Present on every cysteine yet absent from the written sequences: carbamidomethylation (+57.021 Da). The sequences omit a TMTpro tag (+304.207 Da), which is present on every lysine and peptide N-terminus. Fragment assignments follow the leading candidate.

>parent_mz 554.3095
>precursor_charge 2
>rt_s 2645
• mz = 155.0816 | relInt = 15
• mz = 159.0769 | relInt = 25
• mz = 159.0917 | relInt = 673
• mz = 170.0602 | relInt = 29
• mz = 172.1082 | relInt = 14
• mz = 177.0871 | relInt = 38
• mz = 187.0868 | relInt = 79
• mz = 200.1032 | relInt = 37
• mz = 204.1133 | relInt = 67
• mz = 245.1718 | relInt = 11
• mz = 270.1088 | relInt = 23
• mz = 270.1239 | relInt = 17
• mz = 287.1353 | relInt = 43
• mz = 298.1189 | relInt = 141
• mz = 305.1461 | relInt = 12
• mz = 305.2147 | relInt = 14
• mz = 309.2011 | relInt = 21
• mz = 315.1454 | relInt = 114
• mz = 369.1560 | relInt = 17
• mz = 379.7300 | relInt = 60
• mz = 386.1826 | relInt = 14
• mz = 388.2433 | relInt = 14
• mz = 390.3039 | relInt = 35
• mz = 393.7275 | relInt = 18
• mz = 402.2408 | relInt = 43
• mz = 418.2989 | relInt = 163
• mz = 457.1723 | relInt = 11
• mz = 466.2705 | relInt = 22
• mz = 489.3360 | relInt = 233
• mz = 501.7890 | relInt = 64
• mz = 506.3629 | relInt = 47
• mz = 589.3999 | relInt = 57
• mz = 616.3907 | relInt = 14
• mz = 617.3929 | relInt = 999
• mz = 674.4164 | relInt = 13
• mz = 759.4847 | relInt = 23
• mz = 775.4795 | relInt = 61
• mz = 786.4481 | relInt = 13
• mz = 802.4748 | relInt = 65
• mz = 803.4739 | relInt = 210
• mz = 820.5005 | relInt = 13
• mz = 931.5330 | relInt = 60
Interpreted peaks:
177.0871: y2
305.1461: y3
418.2989: b1
489.3360: b2
617.3929: b3
803.4739: b4
931.5330: b5
159.0769: y2-H2O
287.1353: y3-H2O
786.4481: b4-NH3
390.3039: a1
589.3999: a3
775.4795: a4
172.1082: int AQ-CO
200.1032: int AQ
315.1454: int QW
386.1826: int AQW
159.0917: W immonium
305.2147: intact tag
Candidate: IAQWQAS (prob. 98%)
Calculated monoisotopic mass: 1106.6045 Da
Precursor error: -0.0 ppm
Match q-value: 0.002
Protein match: Rho guanine nucleotide exchange factor 9 (Arhgef9, Q3UTH8)
Location: 297-303
Taxon: Mus musculus
Specificity: one end was not made by the enzyme

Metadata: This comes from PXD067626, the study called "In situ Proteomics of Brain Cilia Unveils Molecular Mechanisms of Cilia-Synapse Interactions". The sample was taken from Mus musculus. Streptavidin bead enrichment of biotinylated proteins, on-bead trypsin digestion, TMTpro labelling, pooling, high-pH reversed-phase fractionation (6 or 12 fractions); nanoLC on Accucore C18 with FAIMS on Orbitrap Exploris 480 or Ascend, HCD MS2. Protein digestion was performed with trypsin. Ion dissociation was performed by HCD.